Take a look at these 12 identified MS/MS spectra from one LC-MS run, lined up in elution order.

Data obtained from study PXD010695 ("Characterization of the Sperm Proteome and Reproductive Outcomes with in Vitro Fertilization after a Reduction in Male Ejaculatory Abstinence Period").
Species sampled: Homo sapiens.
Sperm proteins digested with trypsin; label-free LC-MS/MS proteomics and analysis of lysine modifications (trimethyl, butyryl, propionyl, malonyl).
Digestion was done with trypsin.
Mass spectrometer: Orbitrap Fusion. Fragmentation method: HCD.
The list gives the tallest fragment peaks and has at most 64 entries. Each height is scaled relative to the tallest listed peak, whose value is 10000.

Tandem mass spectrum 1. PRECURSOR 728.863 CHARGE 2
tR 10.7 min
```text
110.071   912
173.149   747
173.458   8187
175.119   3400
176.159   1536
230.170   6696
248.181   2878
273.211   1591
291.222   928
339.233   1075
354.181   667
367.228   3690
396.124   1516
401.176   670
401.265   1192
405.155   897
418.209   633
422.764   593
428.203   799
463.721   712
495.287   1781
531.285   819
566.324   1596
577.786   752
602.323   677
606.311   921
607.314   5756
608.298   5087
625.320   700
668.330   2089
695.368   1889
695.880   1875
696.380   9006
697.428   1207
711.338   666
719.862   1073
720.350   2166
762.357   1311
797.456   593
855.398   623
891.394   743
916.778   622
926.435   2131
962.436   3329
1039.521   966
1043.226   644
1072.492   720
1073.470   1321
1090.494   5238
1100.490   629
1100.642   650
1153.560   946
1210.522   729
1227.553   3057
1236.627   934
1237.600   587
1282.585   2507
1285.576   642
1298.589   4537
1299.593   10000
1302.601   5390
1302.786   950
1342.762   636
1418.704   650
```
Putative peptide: (+229.16)-HQAEC(+57.02)ALNER (confidence 99%)
Bond coverage: 9 of 9; From protein: Cytoplasmic protein NCK2 (NCK2, O43639); Species: Homo sapiens; Neutral mass: 1455.711 Da
Annotated peaks:
230.170  intact tag
1090.494  y9+
367.228  b1+
175.119  y1+
962.436  y8+
720.350  precursor-NH3++
926.435  b6+
695.368  b4+
495.287  b2+
566.324  b3+
1073.470  y9-NH3+
762.357  y6+
339.233  a1+
719.862  precursor-H2O++
1039.521  b7+
1153.560  b8+
110.071  imm H
531.285  y4+
428.203  b5++
891.394  y7+
1072.492  y9-H2O+
463.721  b6++
602.323  y5+
401.176  y3-NH3+
855.398  b5+

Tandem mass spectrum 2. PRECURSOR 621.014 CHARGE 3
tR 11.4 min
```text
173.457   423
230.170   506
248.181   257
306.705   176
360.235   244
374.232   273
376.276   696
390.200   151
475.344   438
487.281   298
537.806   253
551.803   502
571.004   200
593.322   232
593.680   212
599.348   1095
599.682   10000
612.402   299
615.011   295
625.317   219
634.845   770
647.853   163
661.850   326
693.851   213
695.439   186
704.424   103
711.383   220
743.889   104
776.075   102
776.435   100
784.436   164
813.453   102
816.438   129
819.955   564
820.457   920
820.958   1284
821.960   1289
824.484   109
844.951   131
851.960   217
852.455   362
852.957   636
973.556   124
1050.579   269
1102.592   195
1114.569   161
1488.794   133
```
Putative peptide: (+229.16)-C(+57.02)K(+229.16)PEEM(+15.99)HVK(+229.16) (confidence 99%)
Bond coverage: 7 of 8; From protein: Beta-defensin 126 (DEFB126, Q9BYW3); Species: Homo sapiens; Neutral mass: 1860.020 Da
Annotated peaks:
599.682  precursor-CH4SO+++
376.276  y1+
230.170  intact tag
551.803  b5++
475.344  y2+
612.402  y3+
487.281  b4++
615.011  precursor-H2O+++
374.232  b2++
1050.579  y7-CH4SO+
625.317  b6++
693.851  b7++
1102.592  b5+
695.439  y4-CH4SO+
306.705  y3++
1114.569  y7+
390.200  b1+
973.556  b4+
824.484  y5-CH4SO+

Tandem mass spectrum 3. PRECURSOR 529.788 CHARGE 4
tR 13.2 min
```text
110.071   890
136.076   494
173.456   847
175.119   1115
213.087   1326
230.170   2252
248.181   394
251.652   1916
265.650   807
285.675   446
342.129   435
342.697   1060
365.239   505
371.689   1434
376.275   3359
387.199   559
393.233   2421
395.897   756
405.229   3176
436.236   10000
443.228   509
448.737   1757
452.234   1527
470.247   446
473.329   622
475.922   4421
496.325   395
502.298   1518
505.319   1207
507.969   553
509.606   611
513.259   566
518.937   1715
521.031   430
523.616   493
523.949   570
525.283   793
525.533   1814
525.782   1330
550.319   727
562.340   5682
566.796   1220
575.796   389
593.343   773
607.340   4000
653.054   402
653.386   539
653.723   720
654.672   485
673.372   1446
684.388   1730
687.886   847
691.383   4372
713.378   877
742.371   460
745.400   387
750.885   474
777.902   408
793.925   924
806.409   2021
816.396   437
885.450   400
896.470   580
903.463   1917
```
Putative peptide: (+229.16)-YHPDK(+229.16)NPDEGEK(+229.16) (confidence 99%)
Bond coverage: 11 of 11; From protein: DnaJ homolog subfamily A member 4 (DNAJA4, Q8WW22); Species: Homo sapiens; Neutral mass: 2115.123 Da
Annotated peaks:
562.340  y3+
475.922  b8+++
691.383  y4+
607.340  b6++
376.275  y1+
405.229  b6+++
393.233  b1+
230.170  intact tag
806.409  y5+
903.463  y6+
525.533  precursor-NH3++++
684.388  internal-PDK(+229.16)N
518.937  b9+++
452.234  y6++
502.298  a2+
673.372  y4-H2O+
371.689  b4++
525.782  precursor-NH3++++ 13C
213.087  internal-PD
505.319  y2+
793.925  y10++
110.071  imm H
713.378  b8++
687.886  y8++
265.650  b2++
525.283  precursor-H2O++++
550.319  b5++
896.470  internal-PDK(+229.16)NPD
443.228  y6-H2O++
365.239  a1+
136.076  imm Y
742.371  b4+
342.129  internal-PDE
777.902  b9++
885.450  y6-H2O+
745.400  y9++

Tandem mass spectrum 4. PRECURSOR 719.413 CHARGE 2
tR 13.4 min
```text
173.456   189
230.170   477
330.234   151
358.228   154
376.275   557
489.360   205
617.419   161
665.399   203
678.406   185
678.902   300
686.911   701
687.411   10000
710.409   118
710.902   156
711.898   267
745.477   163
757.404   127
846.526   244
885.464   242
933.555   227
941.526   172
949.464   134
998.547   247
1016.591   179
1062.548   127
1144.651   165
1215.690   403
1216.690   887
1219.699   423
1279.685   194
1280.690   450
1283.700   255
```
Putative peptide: (+229.16)-GAM(+15.99)STQQIK(+229.16) (confidence 90%)
Bond coverage: 7 of 8; From protein: Alanine--tRNA ligase, cytoplasmic (AARS1, P49588); Species: Homo sapiens; Neutral mass: 1436.811 Da
Annotated peaks:
687.411  precursor-CH4SO++
376.275  y1+
230.170  intact tag
998.547  b8-CH4SO+
846.526  y5+
885.464  b7-CH4SO+
933.555  y6+
489.360  y2+
1016.591  y7-CH4SO+
745.477  y4+
617.419  y3+
710.902  precursor-NH3++
358.228  b2+
330.234  a2+
949.464  b7+
1062.548  b8+
757.404  b6-CH4SO+
710.409  precursor-H2O++

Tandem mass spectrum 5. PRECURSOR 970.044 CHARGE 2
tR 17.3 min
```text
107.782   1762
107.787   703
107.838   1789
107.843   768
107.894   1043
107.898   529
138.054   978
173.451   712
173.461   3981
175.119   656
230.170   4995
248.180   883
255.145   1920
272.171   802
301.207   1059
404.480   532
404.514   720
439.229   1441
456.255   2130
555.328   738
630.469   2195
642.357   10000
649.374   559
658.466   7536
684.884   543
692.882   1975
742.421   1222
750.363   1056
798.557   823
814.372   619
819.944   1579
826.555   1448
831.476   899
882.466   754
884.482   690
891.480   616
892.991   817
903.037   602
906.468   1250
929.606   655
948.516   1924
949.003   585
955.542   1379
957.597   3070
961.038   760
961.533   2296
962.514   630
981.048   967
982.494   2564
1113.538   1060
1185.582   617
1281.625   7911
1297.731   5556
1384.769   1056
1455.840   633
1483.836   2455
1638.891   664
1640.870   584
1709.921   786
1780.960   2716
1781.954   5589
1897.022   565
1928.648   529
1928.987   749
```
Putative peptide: (+229.16)-AK(+229.16)PAMPQDSVPSPR (confidence 99%)
Bond coverage: 9 of 13; From protein: ATP-citrate synthase (ACLY, P53396); Species: Homo sapiens; Neutral mass: 1938.073 Da
Annotated peaks:
642.357  y6+
1281.625  y12+
658.466  b2+
1297.731  b8+
230.170  intact tag
957.597  b5+
982.494  y9+
1483.836  b10+
961.533  precursor-NH3++
630.469  a2+
456.255  y4+
692.882  b9++
255.145  y2-NH3+
819.944  y13++
826.555  b4+
439.229  y4-NH3+
742.421  b10++
1113.538  y10+
301.207  b1+
1384.769  b9+
798.557  a4+
272.171  y2+
961.038  precursor-H2O++
555.328  y5+
1638.891  y13+
175.119  y1+
929.606  a5+
1455.840  a10+
649.374  b8++

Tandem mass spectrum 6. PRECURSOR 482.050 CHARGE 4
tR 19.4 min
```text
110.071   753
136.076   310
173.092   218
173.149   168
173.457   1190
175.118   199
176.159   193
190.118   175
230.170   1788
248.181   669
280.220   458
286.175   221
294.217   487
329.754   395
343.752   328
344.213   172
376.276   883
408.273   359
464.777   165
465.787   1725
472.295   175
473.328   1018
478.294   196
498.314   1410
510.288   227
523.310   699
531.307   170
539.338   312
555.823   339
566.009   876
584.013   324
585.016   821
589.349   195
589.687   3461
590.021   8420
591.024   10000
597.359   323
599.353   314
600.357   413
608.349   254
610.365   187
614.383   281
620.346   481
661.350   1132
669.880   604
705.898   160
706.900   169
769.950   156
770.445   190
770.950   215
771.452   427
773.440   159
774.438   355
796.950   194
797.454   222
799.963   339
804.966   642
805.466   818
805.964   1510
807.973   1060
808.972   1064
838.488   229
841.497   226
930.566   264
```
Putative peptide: (+229.16)-K(+229.16)VEDMMK(+229.16)K(+229.16) (confidence 90%)
Bond coverage: 6 of 7; From protein: Elongation factor 2 (EEF2, P13639); Species: Homo sapiens; Neutral mass: 1924.171 Da
Annotated peaks:
230.170  intact tag
465.787  b4++
498.314  y4++
376.276  y1+
669.880  y7++
294.217  b1++
620.346  y6++
408.273  b3++
555.823  y5++
343.752  b2++
930.566  b4+
531.307  b5++

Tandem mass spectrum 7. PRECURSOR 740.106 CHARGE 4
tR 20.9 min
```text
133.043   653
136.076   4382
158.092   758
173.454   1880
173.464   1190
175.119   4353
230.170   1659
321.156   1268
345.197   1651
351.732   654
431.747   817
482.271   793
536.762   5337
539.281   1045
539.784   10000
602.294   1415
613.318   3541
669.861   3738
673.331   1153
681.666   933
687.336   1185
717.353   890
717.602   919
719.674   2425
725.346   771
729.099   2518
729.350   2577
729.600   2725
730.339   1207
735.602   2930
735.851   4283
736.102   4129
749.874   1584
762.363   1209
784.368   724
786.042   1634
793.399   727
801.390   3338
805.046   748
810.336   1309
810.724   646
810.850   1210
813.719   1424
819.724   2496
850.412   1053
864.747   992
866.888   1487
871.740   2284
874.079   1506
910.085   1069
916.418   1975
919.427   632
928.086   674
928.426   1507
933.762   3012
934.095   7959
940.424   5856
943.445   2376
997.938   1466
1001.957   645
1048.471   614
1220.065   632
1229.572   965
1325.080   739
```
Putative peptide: (+229.16)-DK(+229.16)C(+57.02)TDFLC(+57.02)SNADRDQATYYR (confidence 99%)
Bond coverage: 18 of 19; From protein: GLIPR1-like protein 2 (GLIPR1L2, Q4G1C9); Species: Homo sapiens; Neutral mass: 2956.395 Da
Annotated peaks:
539.784  b5++
940.424  y15++
536.762  y8++
136.076  imm Y
175.119  y1+
735.851  precursor-NH3++++
736.102  precursor-NH3++++ 13C
669.861  b7++
613.318  b6++
801.390  y6+
735.602  precursor-H2O++++
819.724  b17+++
719.674  b14+++
943.445  b12++
871.740  y19+++
916.418  y7+
230.170  intact tag
345.197  b1+
786.042  b16+++
749.874  b8++
928.426  b19+++
874.079  b18+++
866.888  y14++
997.938  y16++
602.294  y4+
321.156  y2-NH3+
762.363  b15+++
730.339  y12++
673.331  y5+
850.412  b10++
431.747  b3++
482.271  b4++
158.092  y1-NH3+
793.399  b9++
784.368  y6-NH3+
351.732  b2++
133.043  imm C(cam)
1048.471  y17++

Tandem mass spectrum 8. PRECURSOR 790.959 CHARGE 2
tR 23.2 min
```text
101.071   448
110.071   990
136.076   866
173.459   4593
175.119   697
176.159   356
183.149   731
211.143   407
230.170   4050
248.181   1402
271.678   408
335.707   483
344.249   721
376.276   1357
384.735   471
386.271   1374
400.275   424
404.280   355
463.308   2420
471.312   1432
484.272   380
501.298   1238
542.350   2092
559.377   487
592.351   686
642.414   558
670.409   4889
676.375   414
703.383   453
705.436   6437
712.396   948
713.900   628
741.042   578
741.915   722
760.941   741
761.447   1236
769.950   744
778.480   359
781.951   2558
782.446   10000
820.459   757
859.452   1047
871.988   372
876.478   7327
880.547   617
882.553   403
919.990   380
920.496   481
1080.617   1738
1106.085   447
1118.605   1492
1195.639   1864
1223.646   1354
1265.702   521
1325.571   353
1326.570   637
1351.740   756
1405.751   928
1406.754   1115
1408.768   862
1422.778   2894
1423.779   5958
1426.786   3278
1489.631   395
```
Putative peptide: (+229.16)-RDFIDIESK(+229.16) (confidence 99%)
Bond coverage: 7 of 8; From protein: Lipoprotein lipase (LPL, P06858); Species: Homo sapiens; Neutral mass: 1579.903 Da
Annotated peaks:
782.446  precursor-NH3++
876.478  b5+
705.436  y4+
230.170  intact tag
781.951  precursor-H2O++
463.308  y2+
1195.639  y8+
1080.617  y7+
1118.605  b7+
386.271  b1+
376.276  y1+
501.298  b2+
761.447  b4+
859.452  b5-NH3+
820.459  y5+
592.351  y3+
484.272  b2-NH3+

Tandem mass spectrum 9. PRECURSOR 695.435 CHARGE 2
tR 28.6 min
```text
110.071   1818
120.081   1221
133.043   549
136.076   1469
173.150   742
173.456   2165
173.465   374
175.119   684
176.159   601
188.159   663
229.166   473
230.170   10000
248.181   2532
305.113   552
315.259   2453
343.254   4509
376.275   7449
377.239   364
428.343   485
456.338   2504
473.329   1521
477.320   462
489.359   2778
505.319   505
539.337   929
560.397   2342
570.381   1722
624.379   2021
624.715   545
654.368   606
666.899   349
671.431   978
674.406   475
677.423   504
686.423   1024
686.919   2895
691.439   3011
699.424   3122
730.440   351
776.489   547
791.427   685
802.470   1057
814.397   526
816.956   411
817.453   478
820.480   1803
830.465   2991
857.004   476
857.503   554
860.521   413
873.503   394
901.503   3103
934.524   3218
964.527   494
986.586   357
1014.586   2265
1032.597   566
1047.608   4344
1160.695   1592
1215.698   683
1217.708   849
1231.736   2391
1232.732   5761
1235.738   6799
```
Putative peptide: (+229.16)-LLNEMAIK(+229.16) (confidence 99%)
Bond coverage: 7 of 7; From protein: Isoform 24 of CKLF-like MARVEL transmembrane domain-containing protein 1 (CMTM1, Q8IZ96-17); Species: Homo sapiens; Neutral mass: 1388.855 Da
Annotated peaks:
230.170  intact tag
376.275  y1+
343.254  b1+
1047.608  y7+
934.524  y6+
699.424  b4+
901.503  b6+
691.439  y4+
830.465  b5+
686.919  precursor-NH3++
489.359  y2+
456.338  b2+
315.259  a1+
560.397  y3+
1014.586  b7+
820.480  y5+
570.381  b3+
802.470  y5-H2O+
686.423  precursor-H2O++
671.431  a4+
428.343  a2+
674.406  y4-NH3+
873.503  a6+
986.586  a7+

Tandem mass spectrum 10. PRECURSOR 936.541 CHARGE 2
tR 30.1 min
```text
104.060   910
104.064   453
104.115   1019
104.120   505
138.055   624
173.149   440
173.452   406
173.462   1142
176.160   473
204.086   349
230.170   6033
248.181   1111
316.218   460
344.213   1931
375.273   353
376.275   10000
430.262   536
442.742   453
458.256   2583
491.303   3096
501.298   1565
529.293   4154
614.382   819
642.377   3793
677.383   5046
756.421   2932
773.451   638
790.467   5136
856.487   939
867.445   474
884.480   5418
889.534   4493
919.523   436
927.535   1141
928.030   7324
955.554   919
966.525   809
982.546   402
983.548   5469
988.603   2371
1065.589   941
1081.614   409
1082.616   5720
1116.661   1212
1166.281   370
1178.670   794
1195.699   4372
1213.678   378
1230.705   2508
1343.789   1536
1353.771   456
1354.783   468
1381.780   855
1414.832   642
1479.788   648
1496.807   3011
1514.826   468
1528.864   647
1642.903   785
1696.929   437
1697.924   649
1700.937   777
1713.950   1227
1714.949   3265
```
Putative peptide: (+229.16)-NNALNQVVLWDK(+229.16) (confidence 99%)
Bond coverage: 11 of 11; From protein: Signal peptidase complex subunit 3 (SPCS3, P61009); Species: Homo sapiens; Neutral mass: 1871.067 Da
Annotated peaks:
376.275  y1+
928.030  precursor-NH3++
230.170  intact tag
1082.616  b8+
983.548  b7+
884.480  b6+
790.467  y4+
677.383  y3+
889.534  y5+
1195.699  b9+
529.293  b3+
642.377  b4+
491.303  y2+
1496.807  b11+
756.421  b5+
458.256  b2+
1230.705  y8+
988.603  y6+
344.213  b1+
501.298  a3+
1343.789  y9+
1116.661  y7+
927.535  precursor-H2O++
1065.589  b8-NH3+
856.487  a6+
955.554  a7+
1381.780  b10+
614.382  a4+
966.525  b7-NH3+
1178.670  b9-NH3+
1479.788  b11-NH3+
1528.864  y11+
1414.832  y10+
430.262  a2+
867.445  b6-NH3+
316.218  a1+
1213.678  y8-NH3+

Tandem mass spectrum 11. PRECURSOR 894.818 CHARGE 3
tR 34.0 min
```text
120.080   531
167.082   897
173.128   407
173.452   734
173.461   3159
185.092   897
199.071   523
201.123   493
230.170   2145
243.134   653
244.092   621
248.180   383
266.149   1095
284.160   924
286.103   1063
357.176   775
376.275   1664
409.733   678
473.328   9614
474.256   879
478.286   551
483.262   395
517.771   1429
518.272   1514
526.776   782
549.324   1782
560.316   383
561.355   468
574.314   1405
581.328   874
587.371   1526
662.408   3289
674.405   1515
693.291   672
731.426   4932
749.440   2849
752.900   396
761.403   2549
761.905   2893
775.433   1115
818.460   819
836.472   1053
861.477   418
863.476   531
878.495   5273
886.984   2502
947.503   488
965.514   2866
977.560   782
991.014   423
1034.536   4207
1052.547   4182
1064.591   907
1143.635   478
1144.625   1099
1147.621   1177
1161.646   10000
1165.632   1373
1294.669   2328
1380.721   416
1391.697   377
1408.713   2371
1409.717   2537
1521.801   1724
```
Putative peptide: (+229.16)-FTALSSESIENLPSVFGSNPK(+229.16) (confidence 99%)
Bond coverage: 19 of 20; From protein: Golgi-specific brefeldin A-resistance guanine nucleotide exchange factor 1 (GBF1, Q92538); Species: Homo sapiens; Neutral mass: 2681.432 Da
Annotated peaks:
1161.646  y9+
473.328  y2+
878.495  y6+
731.426  y5+
1034.536  b8-H2O+
1052.547  b8+
662.408  b4+
965.514  b7+
749.440  b5+
1409.717  b11+ 13C
1408.713  b11+
1294.669  b10+
230.170  intact tag
549.324  b3+
1521.801  b12+
376.275  y1+
587.371  y3+
674.405  y4+
1165.632  b9+
1147.621  b9-H2O+
1144.625  y9-NH3+
266.149  internal-PSV-H2O
836.472  b6+
284.160  internal-PSV
1064.591  y8+
167.082  internal-PS-H2O
185.092  internal-PS
581.328  y9++
818.460  b6-H2O+
977.560  y7+
357.176  internal-IEN
243.134  internal-IE
244.092  internal-EN
478.286  b2+
120.080  imm F
201.123  internal-LS
947.503  b7-H2O+
1143.635  y9-H2O+
1380.721  a11+
173.128  internal-LS-CO
1391.697  b11-NH3+

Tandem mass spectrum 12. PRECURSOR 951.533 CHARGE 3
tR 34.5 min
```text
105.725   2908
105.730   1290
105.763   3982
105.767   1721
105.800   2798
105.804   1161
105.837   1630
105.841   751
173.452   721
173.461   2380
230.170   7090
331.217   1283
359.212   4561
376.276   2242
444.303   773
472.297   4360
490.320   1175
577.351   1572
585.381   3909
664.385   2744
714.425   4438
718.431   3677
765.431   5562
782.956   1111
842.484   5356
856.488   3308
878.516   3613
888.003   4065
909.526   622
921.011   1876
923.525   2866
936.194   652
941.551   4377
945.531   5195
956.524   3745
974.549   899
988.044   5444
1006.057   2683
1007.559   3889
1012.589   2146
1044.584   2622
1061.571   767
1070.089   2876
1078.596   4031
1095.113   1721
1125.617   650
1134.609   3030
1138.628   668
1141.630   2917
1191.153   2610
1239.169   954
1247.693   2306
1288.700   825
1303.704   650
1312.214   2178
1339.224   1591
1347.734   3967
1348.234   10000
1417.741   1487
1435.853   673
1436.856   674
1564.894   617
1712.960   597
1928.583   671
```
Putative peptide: (+229.16)-ELLEQVAEFEK(+229.16)AEITSSNK(+229.16) (confidence 99%)
Bond coverage: 18 of 18; From protein: Leucine zipper transcription factor-like protein 1 (LZTFL1, Q9NQ48); Species: Homo sapiens; Neutral mass: 2851.577 Da
Annotated peaks:
230.170  intact tag
765.431  y5+
988.044  b13++
842.484  b5+
945.531  precursor-H2O+++
359.212  b1+
714.425  b4+
941.551  b6+
472.297  b2+
888.003  b11++
1078.596  y8+
585.381  b3+
1007.559  y7+
956.524  y13++
718.431  y9++
878.516  y6+
856.488  y11++
1134.609  y16++
1141.630  b8+
1070.089  y15++
923.525  b12++
664.385  y4+
1006.057  y14++
1044.584  b14++
1191.153  y17++
1247.693  y18++
376.276  y1+
1012.589  b7+
921.011  y12++
1095.113  b15++
577.351  y3+
1417.741  b10+
331.217  a1+
490.320  y2+
782.956  y10++
1239.169  b18++
1288.700  b9+
444.303  a2+
1061.571  y8-NH3+
1436.856  y9+ 13C
1435.853  y9+
1138.628  b16++
1564.894  y10+